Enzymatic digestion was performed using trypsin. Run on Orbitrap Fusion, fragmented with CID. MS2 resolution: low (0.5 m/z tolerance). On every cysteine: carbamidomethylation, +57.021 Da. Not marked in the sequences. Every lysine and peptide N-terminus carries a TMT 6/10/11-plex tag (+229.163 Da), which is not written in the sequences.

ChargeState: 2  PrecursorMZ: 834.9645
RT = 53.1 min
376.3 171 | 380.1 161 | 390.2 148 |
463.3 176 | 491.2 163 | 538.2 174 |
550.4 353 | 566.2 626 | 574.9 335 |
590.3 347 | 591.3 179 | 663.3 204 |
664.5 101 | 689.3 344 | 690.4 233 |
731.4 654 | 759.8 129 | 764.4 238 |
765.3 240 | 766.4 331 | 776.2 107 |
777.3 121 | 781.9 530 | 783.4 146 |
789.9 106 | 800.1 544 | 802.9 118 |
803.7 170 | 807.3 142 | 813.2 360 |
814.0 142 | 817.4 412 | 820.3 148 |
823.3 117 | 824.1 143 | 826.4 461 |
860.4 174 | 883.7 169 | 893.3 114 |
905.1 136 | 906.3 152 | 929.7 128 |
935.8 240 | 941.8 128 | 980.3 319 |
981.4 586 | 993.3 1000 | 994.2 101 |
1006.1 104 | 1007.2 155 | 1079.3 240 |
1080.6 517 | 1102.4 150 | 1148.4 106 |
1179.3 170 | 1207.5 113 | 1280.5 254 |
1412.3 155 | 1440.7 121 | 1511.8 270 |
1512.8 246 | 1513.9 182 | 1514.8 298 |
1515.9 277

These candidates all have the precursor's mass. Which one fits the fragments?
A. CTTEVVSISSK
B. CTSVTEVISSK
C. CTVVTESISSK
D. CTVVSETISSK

D fits best.

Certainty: confident, 99%
Ions assigned: 376.3: y1 | 463.3: y2 | 550.4: y3 | 663.3: y4 | 764.4: y5 | 893.3: y6 | 980.3: y7 | 390.2: b1 | 491.2: b2 | 590.3: b3 | 689.3: b4 | 776.2: b5 | 591.3: b3 iso1 | 664.5: y4 iso1